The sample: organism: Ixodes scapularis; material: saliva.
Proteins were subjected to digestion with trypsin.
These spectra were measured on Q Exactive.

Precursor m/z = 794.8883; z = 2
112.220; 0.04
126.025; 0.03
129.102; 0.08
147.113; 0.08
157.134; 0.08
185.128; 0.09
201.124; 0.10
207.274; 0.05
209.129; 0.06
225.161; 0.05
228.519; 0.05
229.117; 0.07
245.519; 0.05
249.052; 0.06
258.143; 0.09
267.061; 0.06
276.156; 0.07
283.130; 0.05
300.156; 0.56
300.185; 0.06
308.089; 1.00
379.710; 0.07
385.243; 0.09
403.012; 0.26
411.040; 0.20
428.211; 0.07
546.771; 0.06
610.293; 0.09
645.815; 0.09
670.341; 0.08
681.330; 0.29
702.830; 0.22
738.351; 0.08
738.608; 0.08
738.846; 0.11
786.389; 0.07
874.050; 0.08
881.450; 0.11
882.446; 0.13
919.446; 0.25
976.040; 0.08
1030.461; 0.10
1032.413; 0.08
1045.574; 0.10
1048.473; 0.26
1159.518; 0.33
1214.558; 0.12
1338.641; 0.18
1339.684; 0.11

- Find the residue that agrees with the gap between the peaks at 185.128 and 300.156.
  The gap amounts to 115.028; the matching residue is aspartate (D) at residue mass 115.027.

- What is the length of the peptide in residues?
  Residues: 14.

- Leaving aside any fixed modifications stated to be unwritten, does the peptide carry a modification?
  None.

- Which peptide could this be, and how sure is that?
  IADIQEGDKEDVEK (very strong)

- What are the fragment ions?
  129.102: y(1)-H2O
147.113: y(1)
157.134: a(2)
185.128: b(2)
258.143: y(2)-H2O
276.156: y(2)
300.156: b(3)
670.341: b(6)
702.830: y(12)^2
738.351: y(13)^2
738.846: y(13)^2 13C
786.389: parent-NH3^2
919.446: y(8)
1030.461: y(9)-H2O
1048.473: y(9)
1159.518: y(10)-NH3
1214.558: b(11)